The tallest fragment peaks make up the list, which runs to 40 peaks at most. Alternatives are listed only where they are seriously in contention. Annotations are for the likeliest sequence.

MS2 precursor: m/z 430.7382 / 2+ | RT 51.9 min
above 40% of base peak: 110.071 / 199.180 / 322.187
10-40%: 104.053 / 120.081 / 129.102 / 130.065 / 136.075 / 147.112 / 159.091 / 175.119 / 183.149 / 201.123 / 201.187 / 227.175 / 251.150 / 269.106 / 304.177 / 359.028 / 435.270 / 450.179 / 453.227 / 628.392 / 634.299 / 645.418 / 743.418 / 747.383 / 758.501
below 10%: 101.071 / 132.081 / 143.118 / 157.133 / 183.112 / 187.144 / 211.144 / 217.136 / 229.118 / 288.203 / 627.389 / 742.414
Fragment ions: 450.179 = y(3), 634.299 = y(5), 747.383 = y(6), 227.175 = b(2), 199.180 = a(2), 322.187 = int(ALH), 435.270 = int(LALH), 453.227 = int(ALHM), 104.053 = Imm-M, 110.071 = Imm-H, 136.075 = Imm-Y
Proposed sequence: LLALHMY
Confidence in the match: medium

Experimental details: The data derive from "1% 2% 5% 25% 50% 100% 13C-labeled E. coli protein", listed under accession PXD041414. The material is from Escherichia coli. Sample details: material: cells; medium: M9 minimal medium with glucose; extract: TCA-acetone protein extract, FASP tryptic digest; treatment: 13C-glucose labelling; dose: 5% 13C atom abundance. Digestion of the proteins employed trypsin. The fragmentation method was HCD, and the measurements were made on Orbitrap Fusion.